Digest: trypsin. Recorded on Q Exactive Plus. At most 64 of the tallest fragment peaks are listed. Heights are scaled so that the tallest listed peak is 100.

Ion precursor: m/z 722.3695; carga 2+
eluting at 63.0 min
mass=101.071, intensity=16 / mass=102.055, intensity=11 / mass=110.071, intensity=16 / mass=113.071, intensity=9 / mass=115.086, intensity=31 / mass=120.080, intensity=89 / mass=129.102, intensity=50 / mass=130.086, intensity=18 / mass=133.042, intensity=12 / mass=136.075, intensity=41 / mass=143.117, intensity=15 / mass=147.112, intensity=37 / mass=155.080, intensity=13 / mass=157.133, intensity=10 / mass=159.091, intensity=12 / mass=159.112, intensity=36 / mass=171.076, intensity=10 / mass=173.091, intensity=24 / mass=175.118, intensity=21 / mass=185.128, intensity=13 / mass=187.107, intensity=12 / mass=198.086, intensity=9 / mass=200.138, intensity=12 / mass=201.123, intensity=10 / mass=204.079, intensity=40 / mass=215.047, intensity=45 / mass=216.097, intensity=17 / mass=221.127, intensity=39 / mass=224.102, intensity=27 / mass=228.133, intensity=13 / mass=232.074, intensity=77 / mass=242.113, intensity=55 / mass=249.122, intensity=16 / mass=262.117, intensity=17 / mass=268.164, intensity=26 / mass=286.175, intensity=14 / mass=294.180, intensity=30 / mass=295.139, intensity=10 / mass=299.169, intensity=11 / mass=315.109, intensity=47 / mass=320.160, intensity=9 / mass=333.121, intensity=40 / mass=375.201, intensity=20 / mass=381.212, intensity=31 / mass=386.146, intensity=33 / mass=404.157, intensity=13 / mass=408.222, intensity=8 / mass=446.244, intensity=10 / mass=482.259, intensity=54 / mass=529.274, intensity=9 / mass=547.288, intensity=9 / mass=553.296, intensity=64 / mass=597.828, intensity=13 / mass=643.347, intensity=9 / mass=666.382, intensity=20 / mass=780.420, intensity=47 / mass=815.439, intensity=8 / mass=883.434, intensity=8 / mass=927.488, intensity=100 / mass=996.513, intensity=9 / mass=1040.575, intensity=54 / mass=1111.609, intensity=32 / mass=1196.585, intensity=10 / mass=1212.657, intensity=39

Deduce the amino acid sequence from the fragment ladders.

Neutral precursor mass: 1442.724 Da, from m/z 722.3695 at charge 2+.

The y series is read from the C-terminus and starts from water plus a proton (19.018):
y1 147.112: +128.094 = K
y2 294.180: +147.068 = F
y3 381.212: +87.032 = S
y4 482.259: +101.047 = T
y5 553.296: +71.037 = A
y6 666.382: +113.086 = L/I
y7 780.420: +114.038 = N
y8 927.488: +147.068 = F
y9 1040.575: +113.087 = L/I
y10 1111.609: +71.034 = A
y11 1212.657: +101.048 = T
How far from the last y ion to MH+? 231.07 = perhaps A + C(+57.02) (order unknown)

Here is the b series, read from the N-terminus and starting from a proton (1.007):
b2 232.074: +231.067 = perhaps A + C(+57.02) (order unknown)
b3 333.121: +101.047 = T
b4 404.157: +71.036 = A

So far the sequence reads [231.067]TALFNLATSFK, with masses in place of the unread parts. Each L may be isoleucine.

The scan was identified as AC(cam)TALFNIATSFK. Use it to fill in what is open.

AC(cam) accounts for the 231.067 gap (calc. 231.068).
The whole peptide comes to 1442.723 Da, against 1442.724 measured.

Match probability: 0.99
Matched peaks: 927.488 (y8), 120.080 (imm F), 232.074 (b2), 553.296 (y5), 482.259 (y4), 1040.575 (y9), 129.102 (y1-H2O), 780.420 (y7), 315.109 (b3-H2O), 333.121 (b3), 204.079 (a2), 1212.657 (y11), 147.112 (y1), 386.146 (b4-H2O), 1111.609 (y10), 381.212 (y3), 294.180 (y2), 268.164 (int. TAL-H2O), 173.091 (int. TA), 375.201 (int. LFN), 666.382 (y6), 130.086 (y1-NH3), 262.117 (int. FN), 286.175 (int. TAL), 597.828 (y11-H2O++), 185.128 (int. AL), 404.157 (b4), 228.133 (int. NI), 155.080 (int. TA-H2O), 133.042 (imm C(cam)), 200.138 (int. NI-CO), 299.169 (int. NIA), 157.133 (int. AL-CO)